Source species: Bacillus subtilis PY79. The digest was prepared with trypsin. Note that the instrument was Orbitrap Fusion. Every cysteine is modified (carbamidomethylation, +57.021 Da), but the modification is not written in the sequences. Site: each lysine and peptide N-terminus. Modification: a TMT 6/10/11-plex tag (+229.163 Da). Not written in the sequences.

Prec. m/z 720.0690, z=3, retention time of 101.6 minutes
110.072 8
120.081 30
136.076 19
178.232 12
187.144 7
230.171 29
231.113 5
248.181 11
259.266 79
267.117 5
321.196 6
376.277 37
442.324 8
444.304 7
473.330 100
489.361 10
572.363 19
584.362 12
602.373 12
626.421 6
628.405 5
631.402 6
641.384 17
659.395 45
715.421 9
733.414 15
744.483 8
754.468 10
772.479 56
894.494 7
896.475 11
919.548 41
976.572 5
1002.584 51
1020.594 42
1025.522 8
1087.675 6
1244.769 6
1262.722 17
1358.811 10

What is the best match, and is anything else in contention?
* TLQSLFTIEYMEPK (confident)

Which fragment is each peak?
376.277: y1 +K
473.330: y2 +P
602.373: y3 +E
733.414: y4 +M
896.475: y5 +Y
1025.522: y6 +E
444.304: b2 +TL
572.363: b3 +Q
659.395: b4 +S
772.479: b5 +L
919.548: b6 +F
1020.594: b7 +T
1262.722: b9 +IE
584.362: y3-H2O
641.384: b4-H2O
754.468: b5-H2O
1002.584: b7-H2O
631.402: a4
744.483: a5
120.081: immonium F
136.076: immonium Y
230.171: intact tag

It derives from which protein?
Inner spore coat protein H (cotH, Q45535), residues 299 to 312.

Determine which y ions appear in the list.
y1, y2, y3, y4, y5 and y6.

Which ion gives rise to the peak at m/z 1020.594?
The peak at m/z 1020.594 belongs to b7, i.e. the first 7 residues (TLQSLFT), charge 1+.